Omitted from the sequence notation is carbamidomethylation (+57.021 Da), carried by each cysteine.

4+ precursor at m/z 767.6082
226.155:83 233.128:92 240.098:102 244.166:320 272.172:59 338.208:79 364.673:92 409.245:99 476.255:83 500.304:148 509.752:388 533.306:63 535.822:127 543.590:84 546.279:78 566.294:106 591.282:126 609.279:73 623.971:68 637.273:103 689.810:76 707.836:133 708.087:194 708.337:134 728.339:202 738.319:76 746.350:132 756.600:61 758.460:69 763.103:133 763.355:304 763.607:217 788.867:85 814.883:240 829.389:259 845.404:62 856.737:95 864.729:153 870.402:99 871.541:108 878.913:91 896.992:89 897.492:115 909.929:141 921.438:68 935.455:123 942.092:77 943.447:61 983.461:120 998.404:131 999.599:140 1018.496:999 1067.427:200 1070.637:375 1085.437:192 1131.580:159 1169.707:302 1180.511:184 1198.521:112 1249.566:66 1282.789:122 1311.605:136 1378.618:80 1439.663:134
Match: [-17.0265]-QQPYHTMESILQHLEFCITHDMTPK
Probability: 0.99
Mods: cyclisation to pyroglutamate on the N-terminus
Elemental formula: C135H203N35O41S3
Calculated mass: 3066.4038 Da
Intensity explained: 59%
Protein: Vang-like protein 2 (VANGL2, Q9ULK5)
Position in protein: 411-435
Species: Homo sapiens
Measured neutral mass: 3066.404 Da
Fragment matches:
y2+ 244.166
precursor-NH3++++ 763.355
y7+ 829.389
y13++ 814.883
precursor-NH3++++ iso1 763.607
y6+ 728.339
b9-H2O+ 1067.427
y23++++ iso1 708.087
b9+ 1085.437
b10-H2O+ 1180.511
b21+++ 864.729
b15++ 909.929
b11+ 1311.605
b12+ 1439.663
y23++++ iso2 708.337
y23++++ 707.836
precursor-H2O++++ 763.103
y12++ 746.350
b8+ 998.404
y5+ 591.282
y15++ 935.455
b16++ 983.461
b10+ 1198.521
b5+ 637.273
b2+ 240.098
y14-NH3++ 870.402
y21+++ 856.737
y6++ 364.673
y14++ 878.913
b13++ 788.867
y13+++ 543.590
y2-H2O+ 226.155
y4+ 476.255
y11+ 1378.618
b23+++ 942.092
y11++ 689.810
b6+ 738.319
a5+ 609.279
y15+++ 623.971
y10+ 1249.566
b14++ 845.404
y23+++ 943.447

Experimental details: The sample was prepared from Homo sapiens. Sample details: strain: HEK293T; material: cells; treatment: MAGED2 R446C bait; genotype: MAGED2 R446C. Digestion enzyme: trypsin. The peptide ions were fragmented by HCD.